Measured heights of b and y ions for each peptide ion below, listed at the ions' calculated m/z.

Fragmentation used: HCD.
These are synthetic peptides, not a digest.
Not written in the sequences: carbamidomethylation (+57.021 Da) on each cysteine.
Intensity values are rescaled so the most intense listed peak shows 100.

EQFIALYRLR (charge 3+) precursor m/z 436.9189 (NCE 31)
175.119 (11)[y1]  258.108 (3)[b2]  288.203 (2)[y2]  304.187 (5)[y4++]  360.729 (15)[y5++]  396.248 (98)[y6++]  452.790 (54)[y7++]  526.324 (100)[y8++]
590.353 (14)[y9++]  607.367 (3)[y4]  720.452 (2)[y5]  791.489 (6)[y6]

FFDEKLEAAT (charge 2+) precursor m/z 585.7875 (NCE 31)
120.066 (100)[y1]  191.103 (32)[y2]  295.144 (36)[b2]  410.171 (23)[b3]  455.221 (6)[b7++]  490.740 (9)[b8++]  539.214 (16)[b4]  632.361 (15)[y6]
667.309 (10)[b5]  761.404 (14)[y7]  780.393 (18)[b6]  876.431 (64)[y8]  909.435 (22)[b7]  980.472 (39)[b8]  1023.499 (19)[y9]  1051.510 (12)[b9]

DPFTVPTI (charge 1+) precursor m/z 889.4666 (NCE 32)
213.087 (30)[b2]  233.150 (19)[y2]  330.202 (100)[y3]  360.155 (44)[b3]  429.271 (22)[y4]  461.203 (100)[b4]  560.271 (33)[b5]

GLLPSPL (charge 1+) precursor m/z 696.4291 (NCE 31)
171.113 (5)[b2]  229.155 (100)[y2]  284.197 (8)[b3]  316.187 (9)[y3]  381.250 (2)[b4]  413.239 (38)[y4]  468.282 (3)[b5]  526.324 (4)[y5]

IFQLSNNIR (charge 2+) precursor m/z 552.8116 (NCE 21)
175.119 (9)[y1]  261.160 (56)[b2]  288.203 (7)[y2]  302.164 (2)[y5++]  389.218 (66)[b3]  402.246 (5)[y3]  422.735 (70)[y7++]  496.270 (47)[y8++]
502.302 (17)[b4]  516.289 (17)[y4]  589.334 (4)[b5]  603.321 (78)[y5]  716.405 (87)[y6]  817.420 (2)[b7]  844.464 (100)[y7]  930.504 (3)[b8]
991.532 (11)[y8]

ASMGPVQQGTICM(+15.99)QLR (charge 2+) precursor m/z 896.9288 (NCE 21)
543.260 (33)[b6]  671.318 (33)[b7]  723.328 (67)[y5]  723.863 (67)[y12++]  752.374 (100)[y13++]  799.377 (50)[b8]  817.894 (83)[y14++]  994.481 (67)[y8]
1070.530 (17)[b11]  1122.539 (50)[y9]  1250.598 (33)[y10]

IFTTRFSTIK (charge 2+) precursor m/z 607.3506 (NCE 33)
147.113 (85)[y1]  260.197 (24)[y2]  261.160 (29)[b2]  361.245 (5)[y3]  362.207 (4)[b3]  426.751 (2)[y7++]  427.232 (1)[b7++]  448.277 (4)[y4]
477.274 (13)[y8++]  550.809 (50)[y9++]  595.345 (6)[y5]  619.356 (7)[b5]  751.446 (4)[y6]  766.425 (4)[b6]  852.494 (15)[y7]  853.457 (15)[b7]
953.541 (93)[y8]  954.504 (100)[b8]  1067.588 (47)[b9]  1100.610 (40)[y9]